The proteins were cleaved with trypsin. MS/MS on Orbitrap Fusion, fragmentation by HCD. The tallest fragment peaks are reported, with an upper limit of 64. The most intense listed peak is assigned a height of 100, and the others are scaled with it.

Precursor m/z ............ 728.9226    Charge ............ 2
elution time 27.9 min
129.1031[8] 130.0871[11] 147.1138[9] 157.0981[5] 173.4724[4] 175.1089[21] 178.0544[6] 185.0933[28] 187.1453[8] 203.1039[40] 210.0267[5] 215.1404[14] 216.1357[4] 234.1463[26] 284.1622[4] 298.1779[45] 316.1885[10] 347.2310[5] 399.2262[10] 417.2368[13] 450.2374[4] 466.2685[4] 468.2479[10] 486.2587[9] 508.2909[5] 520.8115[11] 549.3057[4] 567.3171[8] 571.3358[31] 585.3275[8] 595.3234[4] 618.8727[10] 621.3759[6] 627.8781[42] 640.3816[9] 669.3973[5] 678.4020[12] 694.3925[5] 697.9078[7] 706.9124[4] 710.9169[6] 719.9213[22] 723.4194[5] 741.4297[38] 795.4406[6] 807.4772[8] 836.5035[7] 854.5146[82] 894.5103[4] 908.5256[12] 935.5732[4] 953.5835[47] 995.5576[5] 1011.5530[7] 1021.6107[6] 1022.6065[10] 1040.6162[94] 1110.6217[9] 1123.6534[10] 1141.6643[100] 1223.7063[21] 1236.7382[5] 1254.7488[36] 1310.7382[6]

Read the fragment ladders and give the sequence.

A neutral mass of 1455.831 Da follows from the precursor at m/z 728.9226 with charge 2+.

The y series goes from the C-terminus, and its starting value is water plus a proton (19.018):
y1 147.1138: +128.0960 = K
y2 234.1463: +87.0325 = S
y3 347.2310: +113.0847 = L/I
y5 640.3816: +293.1506 = a gap consistent with H + R
y6 741.4297: +101.0481 = T
y7 854.5146: +113.0849 = L/I
y8 953.5835: +99.0689 = V
y9 1040.6162: +87.0327 = S
y10 1141.6643: +101.0481 = T
y11 1254.7488: +113.0845 = L/I
From: last y ion; to: whole peptide (MH+); difference: 202.09 = a gap consistent with A + M, or T + T

b fragments, read from the N-terminus, starting with one proton (1.007):
b2 203.1039: +202.0966 = a gap consistent with A + M, or T + T
b3 316.1885: +113.0846 = L/I
b4 417.2368: +101.0483 = T
b? 1011.5530: +594.3162 = an unresolved gap
b? 1110.6217: +99.0687 = V
b? 1223.7063: +113.0846 = L/I
b? 1310.7382: +87.0319 = S
From the final b ion to the whole peptide (MH+ minus water): 128.09 = K

Joining the ladders at b 1011.5530 and y 640.3816: 194.09 = H(+57.02)

That gives (202.0966 Da)LTSVLTH[Carbamidomethyl]VLSK; these steps do not settle the rest. L is written for L/I.

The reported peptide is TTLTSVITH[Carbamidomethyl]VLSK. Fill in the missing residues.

TT weighs 202.095, for the gap of 202.0966.
Calculated mass 1455.830 Da; observed 1455.831 Da.

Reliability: 0.90
Peak annotations: {"147.1138": "y1", "234.1463": "y2", "347.2310": "y3", "640.3816": "y5", "741.4297": "y6", "854.5146": "y7", "953.5835": "y8", "1040.6162": "y9", "520.8115": "y9^2+", "1141.6643": "y10", "571.3358": "y10^2+", "1254.7488": "y11", "627.8781": "y11^2+", "678.4020": "y12^2+", "203.1039": "b2", "316.1885": "b3", "417.2368": "b4", "1011.5530": "b9", "1110.6217": "b10", "1223.7063": "b11", "1310.7382": "b12", "129.1031": "y1-H2O", "130.0871": "y1-NH3", "216.1357": "y2-H2O", "723.4194": "y6-H2O", "836.5035": "y7-H2O", "935.5732": "y8-H2O", "1022.6065": "y9-H2O", "1123.6534": "y10-H2O", "1236.7382": "y11-H2O", "618.8727": "y11-H2O^2+", "669.3973": "y12-H2O^2+", "185.0933": "b2-H2O", "298.1779": "b3-H2O", "399.2262": "b4-H2O", "486.2587": "b5-H2O", "585.3275": "b6-H2O", "175.1089": "a2", "719.9213": "prec-H2O^2+", "187.1453": "internal-TL-CO", "215.1404": "internal-TL", "508.2909": "internal-VITH[Carbamidomethyl]"}